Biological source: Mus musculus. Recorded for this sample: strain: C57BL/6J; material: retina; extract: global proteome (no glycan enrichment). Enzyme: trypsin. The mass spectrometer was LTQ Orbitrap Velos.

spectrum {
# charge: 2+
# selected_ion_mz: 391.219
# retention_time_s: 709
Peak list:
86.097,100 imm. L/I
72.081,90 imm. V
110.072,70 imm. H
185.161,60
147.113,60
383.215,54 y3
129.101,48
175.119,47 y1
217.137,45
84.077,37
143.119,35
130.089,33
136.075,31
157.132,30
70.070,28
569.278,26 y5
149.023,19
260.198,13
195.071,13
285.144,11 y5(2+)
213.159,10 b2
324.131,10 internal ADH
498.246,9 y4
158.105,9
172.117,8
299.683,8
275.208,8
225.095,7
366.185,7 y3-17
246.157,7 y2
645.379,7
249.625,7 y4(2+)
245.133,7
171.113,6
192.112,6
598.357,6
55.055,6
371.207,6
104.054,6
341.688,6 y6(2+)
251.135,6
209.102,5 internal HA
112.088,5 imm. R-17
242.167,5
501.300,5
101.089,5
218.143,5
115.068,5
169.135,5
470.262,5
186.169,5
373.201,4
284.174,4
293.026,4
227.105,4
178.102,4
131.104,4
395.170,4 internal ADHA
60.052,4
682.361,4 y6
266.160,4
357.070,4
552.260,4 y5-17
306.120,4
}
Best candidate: VLADHAR, 0.99
PTMs: none | Molecular formula: C33H56N12O10 | Share of listed intensity explained: 43% | Backbone bonds with an ion: 6 of 6 | Protein: Alanine--tRNA ligase, cytoplasmic (Aars1, Q8BGQ7) | Species: Mus musculus